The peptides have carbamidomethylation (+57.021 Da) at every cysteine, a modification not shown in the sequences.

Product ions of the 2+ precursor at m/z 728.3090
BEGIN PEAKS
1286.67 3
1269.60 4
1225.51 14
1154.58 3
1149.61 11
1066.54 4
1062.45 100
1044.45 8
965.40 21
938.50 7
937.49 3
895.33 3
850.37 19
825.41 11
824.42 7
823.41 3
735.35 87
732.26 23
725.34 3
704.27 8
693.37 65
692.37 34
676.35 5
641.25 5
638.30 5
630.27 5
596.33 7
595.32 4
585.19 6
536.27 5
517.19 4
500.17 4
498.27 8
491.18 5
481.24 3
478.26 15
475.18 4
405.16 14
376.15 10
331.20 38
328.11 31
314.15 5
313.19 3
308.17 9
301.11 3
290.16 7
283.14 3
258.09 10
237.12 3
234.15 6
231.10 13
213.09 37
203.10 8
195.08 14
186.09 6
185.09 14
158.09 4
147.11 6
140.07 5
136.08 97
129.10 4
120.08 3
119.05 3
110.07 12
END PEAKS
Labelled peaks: y1 +K 147.11, y2 +S 234.15, y3 +P 331.20, y4 +F 478.26, y5 +C 638.30, y6 +P 735.35, y7 +D 850.37, y8 +D 965.40, y9 +P 1062.45, y10 +Y 1225.51, b2 +ET 231.10, y1-H2O 129.10, y3-H2O 313.19, y9-H2O 1044.45, b2-H2O 213.09, b3-H2O 376.15, a2 203.10, int PS 185.09, int PC 258.09, int PDD 328.11, int PCF 405.16, int YPDD 491.18, int PDDPC 585.19, int PDDPCF 732.26, Imm-F 120.08, Imm-Y 136.08
ID: ETYPDDPCFPSK - firm, 99%
Formula: C64H90N14O23S | Calculated monoisotopic mass: 1454.6024 Da | Precursor mass error: +0.7 ppm | Backbone bonds with an ion: 10 of 11 | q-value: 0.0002 | Stretches of unproven order: E1-T2

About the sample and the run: Protein digestion was performed with trypsin. Instrument used: Orbitrap Fusion Lumos.